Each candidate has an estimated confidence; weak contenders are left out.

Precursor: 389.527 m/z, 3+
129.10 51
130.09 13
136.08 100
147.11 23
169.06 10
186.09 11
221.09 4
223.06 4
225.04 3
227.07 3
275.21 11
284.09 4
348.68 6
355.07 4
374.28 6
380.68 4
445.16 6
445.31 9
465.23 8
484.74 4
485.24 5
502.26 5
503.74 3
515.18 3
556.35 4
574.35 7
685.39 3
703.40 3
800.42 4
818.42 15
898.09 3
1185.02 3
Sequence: YGQDEEAVKK, almost certain
Molecular formula: C50H79N13O19
Share of listed intensity explained: 82%
Backbone bonds with an ion: 9 of 9
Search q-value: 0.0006
Precursor neutral mass: 1165.559 Da
Peptide ends: one end was not made by the enzyme
Labelled peaks: 129.10 (y1-18) | 130.09 (y1-17) | 136.08 (immonium Y) | 147.11 (y1) | 186.09 (internal GQ) | 221.09 (b2) | 275.21 (y2) | 374.28 (y3) | 445.16 (internal DEEA) | 445.31 (y4) | 465.23 (y8-17^2) | 502.26 (y9^2) | 556.35 (y5-18) | 574.35 (y5) | 685.39 (y6-18) | 703.40 (y6) | 800.42 (y7-18) | 818.42 (y7)

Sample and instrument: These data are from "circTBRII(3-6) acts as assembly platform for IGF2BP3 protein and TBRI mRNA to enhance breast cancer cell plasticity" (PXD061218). Sample: Homo sapiens. The study asks how a circular RNA from the TGF-β type II receptor gene, circTGFBR2(3-6), enhances TGF-β/SMAD signalling and EMT in breast cancer cells. To find its protein partners, MDA-MB-231 cell lysates were pulled down with a biotinylated probe against the circRNA back-splice junction or a LacZ control probe, and the captured proteins were identified by mass spectrometry. The deposited run is a single combined search result. The sample: strain: MDA-MB-231; material: cell lysate; extract: RNA pull-down with biotinylated antisense probe, on-bead tryptic digest. The protein sample was treated with trypsin for digestion. The spectra come from Orbitrap Exploris 480, and fragmentation was by HCD.